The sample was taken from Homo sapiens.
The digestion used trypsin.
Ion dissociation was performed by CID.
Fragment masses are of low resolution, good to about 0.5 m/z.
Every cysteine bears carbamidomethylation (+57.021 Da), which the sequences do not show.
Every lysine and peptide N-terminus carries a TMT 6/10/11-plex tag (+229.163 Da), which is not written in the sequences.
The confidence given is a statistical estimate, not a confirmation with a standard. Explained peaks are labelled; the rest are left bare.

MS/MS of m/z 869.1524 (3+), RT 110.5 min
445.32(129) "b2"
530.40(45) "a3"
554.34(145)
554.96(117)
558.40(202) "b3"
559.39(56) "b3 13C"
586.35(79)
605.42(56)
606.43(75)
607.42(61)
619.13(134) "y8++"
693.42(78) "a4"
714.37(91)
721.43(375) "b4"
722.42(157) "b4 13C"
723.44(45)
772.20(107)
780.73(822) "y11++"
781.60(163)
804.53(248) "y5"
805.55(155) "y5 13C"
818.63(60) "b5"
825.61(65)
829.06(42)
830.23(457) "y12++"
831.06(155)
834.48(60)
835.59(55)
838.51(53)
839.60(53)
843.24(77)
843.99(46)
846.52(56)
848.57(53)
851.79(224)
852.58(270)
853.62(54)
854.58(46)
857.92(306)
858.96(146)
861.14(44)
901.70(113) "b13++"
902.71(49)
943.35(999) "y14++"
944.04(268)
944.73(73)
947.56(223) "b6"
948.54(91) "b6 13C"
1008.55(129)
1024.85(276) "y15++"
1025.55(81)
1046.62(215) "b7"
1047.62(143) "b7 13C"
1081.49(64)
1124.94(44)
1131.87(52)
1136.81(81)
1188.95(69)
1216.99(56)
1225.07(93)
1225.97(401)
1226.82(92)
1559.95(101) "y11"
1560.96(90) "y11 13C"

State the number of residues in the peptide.
Its length is 18 residues.

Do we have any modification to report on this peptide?
No, none.

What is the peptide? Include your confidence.
  SQLYPEVPPEEFRPFLAK (0.99)

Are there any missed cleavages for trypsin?
There are none.

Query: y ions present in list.
y5, y8, y11, y12, y14 and y15.

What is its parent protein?
COMM domain-containing protein 1 (COMMD1, Q8N668), residues 37 to 54.

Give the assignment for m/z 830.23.
Peak m/z 830.23 -> y12++: the last 12 residues (VPPEEFRPFLAK), charge 2+.